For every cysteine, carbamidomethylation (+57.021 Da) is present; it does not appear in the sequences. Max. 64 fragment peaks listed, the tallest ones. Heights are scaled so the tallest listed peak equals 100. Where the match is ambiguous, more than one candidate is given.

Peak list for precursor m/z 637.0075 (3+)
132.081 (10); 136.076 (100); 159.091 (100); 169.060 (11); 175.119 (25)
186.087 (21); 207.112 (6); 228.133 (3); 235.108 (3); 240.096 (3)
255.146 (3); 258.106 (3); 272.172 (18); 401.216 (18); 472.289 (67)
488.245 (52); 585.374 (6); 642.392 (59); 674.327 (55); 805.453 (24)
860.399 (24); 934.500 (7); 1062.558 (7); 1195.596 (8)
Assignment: GGITYLLEQEYGISLPR
P(correct): 0.99
PTMs: none; Mass error: +0.7 ppm; Protein: 2-isopropylmalate synthase (leuA, Q88P28); Species: Pseudomonas putida; Neutral mass: 1908.001 Da; Residues whose order the peaks leave open: G1-I3, T4-E8, S14-L15
Identified fragments: imm. Y at 136.076, y4 at 472.289, y6 at 642.392, y1 at 175.119, y7 at 805.453, y2 at 272.172, y8 at 934.500, y9 at 1062.558, y5 at 585.374, b3 at 228.133, y2-NH3 at 255.146, int. EQ at 258.106, int. EQ-H2O at 240.096

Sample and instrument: Sample: Pseudomonas putida KT2440. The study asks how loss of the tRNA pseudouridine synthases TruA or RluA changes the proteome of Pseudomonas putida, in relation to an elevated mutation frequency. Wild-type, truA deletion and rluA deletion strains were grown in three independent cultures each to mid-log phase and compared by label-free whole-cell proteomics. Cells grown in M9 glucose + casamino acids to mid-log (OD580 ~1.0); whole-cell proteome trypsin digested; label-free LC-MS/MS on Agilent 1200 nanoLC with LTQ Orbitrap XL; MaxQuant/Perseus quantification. Sample conditions: strain: PaW85 (KT2440 isogenic); material: whole cells; genotype: wild type; medium: M9 glucose + casamino acids; time: mid-log phase. Enzymatic digestion was performed using trypsin. Measured on LTQ Orbitrap XL.